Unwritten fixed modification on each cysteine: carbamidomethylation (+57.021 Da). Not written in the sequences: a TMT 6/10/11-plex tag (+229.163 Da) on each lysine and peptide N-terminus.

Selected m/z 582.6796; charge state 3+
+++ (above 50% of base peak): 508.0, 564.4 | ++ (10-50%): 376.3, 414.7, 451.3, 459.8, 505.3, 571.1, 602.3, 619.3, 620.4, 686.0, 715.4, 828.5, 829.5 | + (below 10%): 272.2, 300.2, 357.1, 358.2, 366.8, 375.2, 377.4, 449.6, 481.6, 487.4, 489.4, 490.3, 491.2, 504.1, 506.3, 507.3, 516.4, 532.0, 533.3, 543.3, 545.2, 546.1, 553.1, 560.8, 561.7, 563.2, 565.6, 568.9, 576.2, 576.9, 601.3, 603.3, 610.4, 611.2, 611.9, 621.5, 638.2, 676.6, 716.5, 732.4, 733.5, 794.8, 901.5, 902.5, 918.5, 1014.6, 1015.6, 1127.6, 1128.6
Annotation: b8^2 = 564.4 | b7^2 = 508.0 | y3 = 619.3 | b6 = 828.5 | b10^2 = 686.0 | y5^2 = 459.8 | b4 = 602.3 | y1 = 376.3 | b5 = 715.4 | b6^2 = 414.7 | y2 = 505.3 | b6 isotope = 829.5 | y3 isotope = 620.4 | y4 = 732.4 | y4^2 = 366.8 | b7 = 1014.6 | b5 isotope = 716.5 | b4 isotope = 603.3 | y5-NH3 = 901.5 | y1 isotope = 377.4 | y5 = 918.5 | y2 isotope = 506.3 | y3-H2O = 601.3 | b7 isotope = 1015.6 | y4 isotope = 733.5 | y5-NH3 isotope = 902.5
Possible peptides:
* ATAELIWLNEK | 0.99
Chemical formula: C75[13C]8H134N16[15N]2O22 | Matched intensity: 82% | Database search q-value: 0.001 | Protein match: Microtubule-actin cross-linking factor 1, isoforms 1/2/3/4/5 (MACF1, Q9UPN3) | Species: Homo sapiens | Residues the ladder does not order: A1-E4

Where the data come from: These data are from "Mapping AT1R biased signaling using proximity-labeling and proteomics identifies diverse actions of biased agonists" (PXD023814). The sample was sourced from Homo sapiens. Sample details: material: cells (streptavidin-enriched proximity-labeled proteins); genotype: doxycycline-inducible AT1R-APEX overexpression; extract: biotin-streptavidin enrichment; method: TMT multiplexed labeling, Orbitrap. Digestion protease: trypsin. Ion dissociation was performed by CID. Fragment m/z values are accurate only to about 0.5.